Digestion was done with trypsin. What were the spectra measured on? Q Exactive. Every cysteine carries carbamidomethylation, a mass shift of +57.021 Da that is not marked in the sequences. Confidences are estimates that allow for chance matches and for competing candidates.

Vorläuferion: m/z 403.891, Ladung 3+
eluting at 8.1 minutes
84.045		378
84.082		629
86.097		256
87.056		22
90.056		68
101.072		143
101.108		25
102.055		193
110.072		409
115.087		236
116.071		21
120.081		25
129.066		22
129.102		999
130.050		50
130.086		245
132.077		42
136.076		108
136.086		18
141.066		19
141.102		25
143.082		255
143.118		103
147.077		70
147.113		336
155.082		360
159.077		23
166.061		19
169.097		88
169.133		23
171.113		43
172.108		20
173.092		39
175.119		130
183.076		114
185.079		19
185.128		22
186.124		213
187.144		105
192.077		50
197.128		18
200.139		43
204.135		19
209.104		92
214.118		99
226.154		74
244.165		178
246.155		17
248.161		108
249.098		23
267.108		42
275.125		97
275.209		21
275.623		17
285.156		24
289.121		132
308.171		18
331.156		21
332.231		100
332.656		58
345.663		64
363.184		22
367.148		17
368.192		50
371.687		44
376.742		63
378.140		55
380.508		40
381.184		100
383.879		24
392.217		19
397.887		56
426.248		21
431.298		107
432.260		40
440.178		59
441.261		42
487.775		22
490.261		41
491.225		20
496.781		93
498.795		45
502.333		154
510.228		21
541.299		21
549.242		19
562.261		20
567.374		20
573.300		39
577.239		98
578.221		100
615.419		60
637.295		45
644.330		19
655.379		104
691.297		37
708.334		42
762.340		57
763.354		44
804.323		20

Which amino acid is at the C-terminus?
K = lysine.

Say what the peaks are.
y1 at 147.11 | y2 at 275.21 | y3 at 332.23 | y4 at 431.30 | y5 at 502.33 | y6 at 615.42 | y7++ at 376.74 | y8++ at 441.26 | y10++ at 541.30 | b6 at 708.33 | y1-H2O at 129.10 | y1-NH3 at 130.09 | y8-H2O++ at 432.26 | y9-H2O++ at 496.78 | b2-NH3 at 183.08 | b4-H2O at 440.18 | b5-H2O at 577.24 | b5-NH3 at 578.22 | b5-H2O++ at 289.12 | b6-NH3 at 691.30 | b6-H2O++ at 345.66 | b7-NH3 at 762.34 | b7-H2O++ at 381.18 | a1 at 101.07 | a2 at 172.11 | precursor-H2O+++ at 397.89 | imm(E-H2O) at 84.05 | imm(K-NH3) at 84.08 | imm(L/I) at 86.10 | imm(K) at 101.11 | imm(E) at 102.06 | imm(H) at 110.07

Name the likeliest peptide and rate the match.
QAEEHLAVGKK [99%]

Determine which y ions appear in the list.
y1, y2, y3, y4, y5, y6, y7, y8 and y10.

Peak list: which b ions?
b6.